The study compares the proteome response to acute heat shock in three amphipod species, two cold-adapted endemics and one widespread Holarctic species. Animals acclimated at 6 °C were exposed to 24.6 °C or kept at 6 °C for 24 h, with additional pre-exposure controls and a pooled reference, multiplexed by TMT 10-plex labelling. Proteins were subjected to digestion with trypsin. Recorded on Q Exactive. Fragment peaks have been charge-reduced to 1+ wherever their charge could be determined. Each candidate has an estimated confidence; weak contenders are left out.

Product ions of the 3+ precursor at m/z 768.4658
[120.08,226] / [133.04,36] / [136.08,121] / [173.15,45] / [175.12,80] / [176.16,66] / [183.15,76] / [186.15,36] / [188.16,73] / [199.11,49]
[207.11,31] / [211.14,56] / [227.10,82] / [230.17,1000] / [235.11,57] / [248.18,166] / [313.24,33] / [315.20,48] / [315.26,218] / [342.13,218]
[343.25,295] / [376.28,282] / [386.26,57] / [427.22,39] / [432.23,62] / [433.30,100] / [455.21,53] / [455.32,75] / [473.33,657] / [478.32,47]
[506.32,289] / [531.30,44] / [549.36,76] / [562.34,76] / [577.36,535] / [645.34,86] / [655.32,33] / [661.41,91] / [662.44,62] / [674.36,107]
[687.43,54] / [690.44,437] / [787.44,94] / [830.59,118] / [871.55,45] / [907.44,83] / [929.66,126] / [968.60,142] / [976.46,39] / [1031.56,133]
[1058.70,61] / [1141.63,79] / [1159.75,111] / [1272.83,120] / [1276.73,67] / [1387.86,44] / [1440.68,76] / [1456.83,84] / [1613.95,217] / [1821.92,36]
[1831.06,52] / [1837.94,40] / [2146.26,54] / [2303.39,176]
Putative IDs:
- [TMT6plex]-IYALPEDITEVK[TMT6plex]PK[TMT6plex] (high)
Modified residues: a TMT 6/10/11-plex tag on the N-terminus, a TMT 6/10/11-plex tag on K12 and a TMT 6/10/11-plex tag on K14; Error: -0.0 ppm; Intensity explained: 72%; Bond coverage: 12 of 13; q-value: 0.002; Stretches of unproven order: P5-E6
Fragment matches:
136.08	imm Y
183.15	int(LP-CO)
199.11	int(PE-CO)
207.11	int(YA-CO)
211.14	int(LP)
227.10	int(PE)
230.17	tag ion
235.11	int(YA)
315.26	a1
342.13	int(PED)
343.25	b1
376.28	y1
455.21	int(LPED)
455.32	y2-H2O
473.33	y2
478.32	a2
506.32	b2
549.36	a3
577.36	b3
662.44	a4
687.43	int(TEVK[TMT6plex])
690.44	b4
830.59	y3
929.66	y4
1031.56	b7
1058.70	y5
1159.75	y6
1272.83	y7
1387.86	y8
1613.95	y10
1831.06	b12
2303.39	parent